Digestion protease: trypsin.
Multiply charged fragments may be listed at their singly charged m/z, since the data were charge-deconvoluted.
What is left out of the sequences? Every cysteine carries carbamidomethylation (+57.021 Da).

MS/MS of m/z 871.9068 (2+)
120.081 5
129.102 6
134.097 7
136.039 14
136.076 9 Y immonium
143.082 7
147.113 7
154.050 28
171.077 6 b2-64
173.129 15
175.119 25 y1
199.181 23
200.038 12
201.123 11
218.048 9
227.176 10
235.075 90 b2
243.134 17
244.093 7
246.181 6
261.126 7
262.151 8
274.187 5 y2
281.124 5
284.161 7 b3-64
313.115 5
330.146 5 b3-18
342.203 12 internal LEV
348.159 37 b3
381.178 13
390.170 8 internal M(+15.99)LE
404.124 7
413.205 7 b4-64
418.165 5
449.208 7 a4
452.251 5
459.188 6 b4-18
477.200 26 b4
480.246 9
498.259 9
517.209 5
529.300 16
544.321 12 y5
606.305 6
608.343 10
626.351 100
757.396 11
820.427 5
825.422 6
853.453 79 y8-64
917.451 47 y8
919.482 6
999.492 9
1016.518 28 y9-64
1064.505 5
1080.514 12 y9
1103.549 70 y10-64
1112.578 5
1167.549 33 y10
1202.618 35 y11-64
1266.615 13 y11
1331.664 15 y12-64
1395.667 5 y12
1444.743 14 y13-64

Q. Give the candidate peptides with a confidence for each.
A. SM(+15.99)LEVSYPM(+15.99)ENGVVR (prob. 0.99)

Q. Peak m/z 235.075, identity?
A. m/z 235.075 represents b2, namely the first 2 residues (SM), charge 1+.

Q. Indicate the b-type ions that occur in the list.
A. b2, b3 and b4.